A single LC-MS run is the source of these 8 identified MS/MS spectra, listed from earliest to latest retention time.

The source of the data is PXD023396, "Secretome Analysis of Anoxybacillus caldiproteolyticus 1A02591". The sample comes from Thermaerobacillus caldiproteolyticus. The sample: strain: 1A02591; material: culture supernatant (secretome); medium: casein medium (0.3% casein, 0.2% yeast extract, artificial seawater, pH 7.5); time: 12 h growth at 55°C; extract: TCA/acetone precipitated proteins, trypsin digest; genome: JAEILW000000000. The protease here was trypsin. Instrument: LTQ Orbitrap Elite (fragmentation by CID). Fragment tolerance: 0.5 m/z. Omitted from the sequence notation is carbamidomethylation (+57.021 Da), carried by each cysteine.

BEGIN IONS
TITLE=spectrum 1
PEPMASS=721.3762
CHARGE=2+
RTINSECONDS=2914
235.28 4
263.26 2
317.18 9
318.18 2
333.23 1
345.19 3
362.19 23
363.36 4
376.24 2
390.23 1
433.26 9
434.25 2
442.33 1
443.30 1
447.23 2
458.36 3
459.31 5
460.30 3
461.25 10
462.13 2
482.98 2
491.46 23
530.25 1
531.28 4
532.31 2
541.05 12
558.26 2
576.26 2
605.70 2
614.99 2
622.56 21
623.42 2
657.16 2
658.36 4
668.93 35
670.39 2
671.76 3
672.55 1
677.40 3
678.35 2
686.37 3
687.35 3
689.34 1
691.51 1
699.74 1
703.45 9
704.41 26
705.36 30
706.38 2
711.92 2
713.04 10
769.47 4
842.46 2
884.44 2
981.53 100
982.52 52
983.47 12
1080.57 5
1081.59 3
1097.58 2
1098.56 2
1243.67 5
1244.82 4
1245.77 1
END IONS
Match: VVYVPDTHADAVR (0.99)
Share of listed intensity explained: 49%
Species: Thermaerobacillus caldiproteolyticus
Residues the ladder does not order: T7-H8, A11-R13
Marked peaks: 460.30 = y4, 531.28 = y5, 769.47 = y7, 884.44 = y8, 981.53 = y9, 491.46 = y9(2+), 1080.57 = y10, 541.05 = y10(2+), 1243.67 = y11, 622.56 = y11(2+), 362.19 = b3, 461.25 = b4, 558.26 = b5, 1097.58 = b10, 376.24 = y7-18(2+), 433.26 = a4, 363.36 = b3 isotope, 462.13 = b4 isotope, 532.31 = y5 isotope, 1081.59 = y10 isotope, 1098.56 = b10 isotope, 1244.82 = y11 isotope

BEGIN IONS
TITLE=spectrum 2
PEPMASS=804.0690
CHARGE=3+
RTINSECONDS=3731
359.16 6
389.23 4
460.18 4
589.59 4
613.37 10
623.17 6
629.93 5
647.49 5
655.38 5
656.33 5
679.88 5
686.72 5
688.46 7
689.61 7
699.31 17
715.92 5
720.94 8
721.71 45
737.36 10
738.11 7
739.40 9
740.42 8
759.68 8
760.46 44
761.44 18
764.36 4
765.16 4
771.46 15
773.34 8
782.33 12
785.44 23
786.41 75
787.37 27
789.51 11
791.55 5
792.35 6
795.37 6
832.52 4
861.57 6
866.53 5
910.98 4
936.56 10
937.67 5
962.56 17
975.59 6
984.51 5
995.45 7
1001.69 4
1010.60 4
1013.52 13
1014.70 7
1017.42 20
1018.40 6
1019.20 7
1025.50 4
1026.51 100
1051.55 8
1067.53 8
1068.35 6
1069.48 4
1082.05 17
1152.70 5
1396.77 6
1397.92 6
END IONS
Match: MVQPYKHEPFTDFTVEANKK with an M+1 precursor (0.99)
Share of listed intensity explained: 44%
Species: Thermaerobacillus caldiproteolyticus
Residues the ladder does not order: V2-Q3, P4-E8, P9-F10, N18-K20
Marked peaks: 389.23 = y3, 460.18 = y4, 688.46 = y6, 789.51 = y7, 936.56 = y8, 1051.55 = y9, 1152.70 = y10, 1396.77 = y12, 699.31 = y12(2+), 1026.51 = y17(2+), 760.46 = y19(3+), 359.16 = b3, 1013.52 = b8, 679.88 = b11(2+), 737.36 = b12(2+), 861.57 = b14(2+), 910.98 = b15(2+), 975.59 = b16(2+), 771.46 = y7-18, 866.53 = b7-18, 995.45 = b8-18, 1017.42 = y17-18(2+) or y17-17(2+), 937.67 = y8 isotope, 1014.70 = b8 isotope, 1397.92 = y12 isotope

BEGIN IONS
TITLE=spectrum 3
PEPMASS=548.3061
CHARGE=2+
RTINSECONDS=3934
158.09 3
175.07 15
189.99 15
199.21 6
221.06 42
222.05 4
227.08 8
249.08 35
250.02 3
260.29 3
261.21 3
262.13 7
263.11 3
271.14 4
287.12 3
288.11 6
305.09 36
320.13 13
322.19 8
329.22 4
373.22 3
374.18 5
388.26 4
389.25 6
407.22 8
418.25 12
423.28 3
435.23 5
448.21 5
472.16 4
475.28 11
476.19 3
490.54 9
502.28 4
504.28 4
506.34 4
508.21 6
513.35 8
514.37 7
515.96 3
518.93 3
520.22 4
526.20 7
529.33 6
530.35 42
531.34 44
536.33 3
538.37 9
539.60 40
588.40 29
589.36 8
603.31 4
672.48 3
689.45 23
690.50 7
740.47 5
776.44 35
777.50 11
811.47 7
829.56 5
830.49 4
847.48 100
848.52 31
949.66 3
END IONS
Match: TFASTLSGAIK (0.99)
Share of listed intensity explained: 55%
Species: Thermaerobacillus caldiproteolyticus
Residues the ladder does not order: T1-F2, G8-A9, I10-K11
Marked peaks: 260.29 = y2, 388.26 = y4, 475.28 = y5, 588.40 = y6, 689.45 = y7, 776.44 = y8, 847.48 = y9, 249.08 = b2, 320.13 = b3, 407.22 = b4, 508.21 = b5, 672.48 = y7-17, 829.56 = y9-18, 603.31 = b6-18, 221.06 = a2, 539.60 = prec-18(2+), 476.19 = y5 isotope, 589.36 = y6 isotope, 690.50 = y7 isotope, 777.50 = y8 isotope, 848.52 = y9 isotope

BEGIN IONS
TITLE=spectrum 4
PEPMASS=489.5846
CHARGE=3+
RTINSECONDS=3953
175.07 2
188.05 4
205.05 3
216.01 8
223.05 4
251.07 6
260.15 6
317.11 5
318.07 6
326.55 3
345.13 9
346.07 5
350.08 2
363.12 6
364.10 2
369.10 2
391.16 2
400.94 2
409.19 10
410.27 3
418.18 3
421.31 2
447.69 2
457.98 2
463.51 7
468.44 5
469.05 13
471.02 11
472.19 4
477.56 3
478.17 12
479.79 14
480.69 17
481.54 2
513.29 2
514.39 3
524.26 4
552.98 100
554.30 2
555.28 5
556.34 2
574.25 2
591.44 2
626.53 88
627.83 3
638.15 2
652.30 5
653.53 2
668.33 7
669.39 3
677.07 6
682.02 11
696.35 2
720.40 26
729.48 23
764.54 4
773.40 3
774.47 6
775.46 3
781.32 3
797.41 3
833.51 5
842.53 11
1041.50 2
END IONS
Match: NTFPLIEQDPHR (0.99)
Share of listed intensity explained: 49%
Species: Thermaerobacillus caldiproteolyticus
Residues the ladder does not order: P4-I6, P10-H11
Marked peaks: 175.07 = y1, 409.19 = y3, 524.26 = y4, 652.30 = y5, 781.32 = y6, 552.98 = y9(2+), 626.53 = y10(2+), 677.07 = y11(2+), 216.01 = b2, 363.12 = b3, 345.13 = b3-18, 555.28 = b5-18, 797.41 = b7-18, 188.05 = a2, 364.10 = b3 isotope, 410.27 = y3 isotope

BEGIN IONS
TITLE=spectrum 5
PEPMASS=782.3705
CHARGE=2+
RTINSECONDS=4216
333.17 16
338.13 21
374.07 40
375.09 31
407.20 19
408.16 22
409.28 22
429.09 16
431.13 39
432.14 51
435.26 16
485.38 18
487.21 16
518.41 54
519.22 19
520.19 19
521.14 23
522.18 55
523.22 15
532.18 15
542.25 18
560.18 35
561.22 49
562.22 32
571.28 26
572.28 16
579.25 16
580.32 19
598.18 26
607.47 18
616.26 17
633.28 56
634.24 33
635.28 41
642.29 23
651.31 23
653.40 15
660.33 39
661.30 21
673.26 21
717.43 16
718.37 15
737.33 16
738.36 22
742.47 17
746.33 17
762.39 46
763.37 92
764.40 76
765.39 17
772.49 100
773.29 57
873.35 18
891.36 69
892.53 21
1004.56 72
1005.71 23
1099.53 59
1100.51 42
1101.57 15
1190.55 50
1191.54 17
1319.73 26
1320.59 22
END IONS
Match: MIEWLEEN[Deamidated]GKGEK (0.90)
Share of listed intensity explained: 35%
Species: Thermaerobacillus caldiproteolyticus
Residues the ladder does not order: M1-I2, G9-K10, G11-K13
Marked peaks: 333.17 = y3, 518.41 = y5, 633.28 = y6, 762.39 = y7, 891.36 = y8, 1004.56 = y9, 1190.55 = y10, 1319.73 = y11, 660.33 = y11(2+), 374.07 = b3, 560.18 = b4, 673.26 = b5, 873.35 = y8-18, 542.25 = b4-18, 532.18 = a4, 616.26 = y6-17 or b10(2+), 519.22 = y5 isotope, 892.53 = y8 isotope, 1005.71 = y9 isotope, 1191.54 = y10 isotope, 1320.59 = y11 isotope

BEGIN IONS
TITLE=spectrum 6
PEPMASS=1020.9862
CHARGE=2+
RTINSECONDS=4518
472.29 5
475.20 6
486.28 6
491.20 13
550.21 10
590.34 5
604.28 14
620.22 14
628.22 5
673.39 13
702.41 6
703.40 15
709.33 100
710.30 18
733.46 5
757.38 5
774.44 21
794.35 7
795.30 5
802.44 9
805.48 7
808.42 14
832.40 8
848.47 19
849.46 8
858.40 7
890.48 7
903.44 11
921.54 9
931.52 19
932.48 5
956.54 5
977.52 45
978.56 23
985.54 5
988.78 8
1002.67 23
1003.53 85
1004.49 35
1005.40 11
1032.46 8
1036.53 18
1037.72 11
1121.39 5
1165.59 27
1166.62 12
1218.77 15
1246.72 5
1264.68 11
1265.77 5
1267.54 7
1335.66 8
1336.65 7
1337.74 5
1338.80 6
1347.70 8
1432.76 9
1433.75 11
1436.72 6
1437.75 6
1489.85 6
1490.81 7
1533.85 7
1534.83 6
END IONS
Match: GGSFQQTAVEN[Deamidated]FAVESNVR (0.99)
Share of listed intensity explained: 32%
Species: Thermaerobacillus caldiproteolyticus
Residues the ladder does not order: G1-Q6, S16-R19
Marked peaks: 475.20 = y4, 604.28 = y5, 703.40 = y6, 774.44 = y7, 921.54 = y8, 1036.53 = y9, 1165.59 = y10, 1264.68 = y11, 1335.66 = y12, 1436.72 = y13, 1267.54 = b12, 1437.75 = b14, 757.38 = y7-17, 903.44 = y8-18, 1246.72 = y11-18, 858.40 = b9-18, 848.47 = a9, 977.52 = a10, 1037.72 = y9 isotope, 1166.62 = y10 isotope, 1265.77 = y11 isotope, 1336.65 = y12 isotope

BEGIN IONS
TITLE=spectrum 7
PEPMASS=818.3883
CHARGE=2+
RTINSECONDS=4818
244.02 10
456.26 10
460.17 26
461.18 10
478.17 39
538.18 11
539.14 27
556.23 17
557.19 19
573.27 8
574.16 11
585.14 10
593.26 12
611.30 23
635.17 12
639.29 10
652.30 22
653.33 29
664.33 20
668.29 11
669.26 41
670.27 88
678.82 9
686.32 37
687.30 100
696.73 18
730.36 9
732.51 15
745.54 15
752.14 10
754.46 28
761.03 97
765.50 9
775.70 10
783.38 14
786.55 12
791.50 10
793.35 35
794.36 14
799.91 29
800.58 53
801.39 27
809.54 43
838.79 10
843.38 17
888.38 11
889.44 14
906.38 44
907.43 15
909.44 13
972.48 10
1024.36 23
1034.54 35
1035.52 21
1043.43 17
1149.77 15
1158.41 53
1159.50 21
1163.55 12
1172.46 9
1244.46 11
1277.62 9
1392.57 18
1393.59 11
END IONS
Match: N[Deamidated]GWNEKIEADFSPK (0.95)
Share of listed intensity explained: 45%
Species: Thermaerobacillus caldiproteolyticus
Residues the ladder does not order: F11-S12, P13-K14
Marked peaks: 244.02 = y2, 478.17 = y4, 593.26 = y5, 664.33 = y6, 793.35 = y7, 906.38 = y8, 1034.54 = y9, 1163.55 = y10, 1277.62 = y11, 639.29 = y11(2+), 732.51 = y12(2+), 761.03 = y13(2+), 730.36 = b6, 843.38 = b7, 972.48 = b8, 1043.43 = b9, 1158.41 = b10, 1392.57 = b12, 460.17 = y4-18, 888.38 = y8-18, 585.14 = b5-17, 574.16 = a5, 809.54 = prec-18(2+), 794.36 = y7 isotope, 907.43 = y8 isotope, 1035.52 = y9 isotope, 1159.50 = b10 isotope, 1393.59 = b12 isotope

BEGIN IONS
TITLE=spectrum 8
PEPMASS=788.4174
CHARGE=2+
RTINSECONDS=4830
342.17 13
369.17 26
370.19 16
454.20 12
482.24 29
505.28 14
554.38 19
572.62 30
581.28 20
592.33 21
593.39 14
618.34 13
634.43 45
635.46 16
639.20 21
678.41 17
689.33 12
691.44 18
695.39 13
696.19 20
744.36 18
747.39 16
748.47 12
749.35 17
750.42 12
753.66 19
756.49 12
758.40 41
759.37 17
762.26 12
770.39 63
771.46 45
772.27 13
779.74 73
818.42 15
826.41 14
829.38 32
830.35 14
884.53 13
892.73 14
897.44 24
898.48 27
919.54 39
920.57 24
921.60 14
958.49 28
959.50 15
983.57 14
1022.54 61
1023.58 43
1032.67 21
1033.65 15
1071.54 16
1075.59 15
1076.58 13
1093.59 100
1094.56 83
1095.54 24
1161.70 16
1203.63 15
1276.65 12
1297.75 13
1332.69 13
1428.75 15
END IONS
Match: ANIDELGIDRLSMK with an M+1 precursor (0.99)
Share of listed intensity explained: 19%
Species: Thermaerobacillus caldiproteolyticus
Residues the ladder does not order: A1-I3, G7-I8, R10-S12
Marked peaks: 634.43 = y5, 749.35 = y6, 919.54 = y8, 1032.67 = y9, 1161.70 = y10, 1276.65 = y11, 826.41 = b8, 1297.75 = b12, 1428.75 = b13, 639.20 = b6-17 or y11(2+), 695.39 = b7-18 or y12(2+), 635.46 = y5 isotope, 920.57 = y8 isotope, 1033.65 = y9 isotope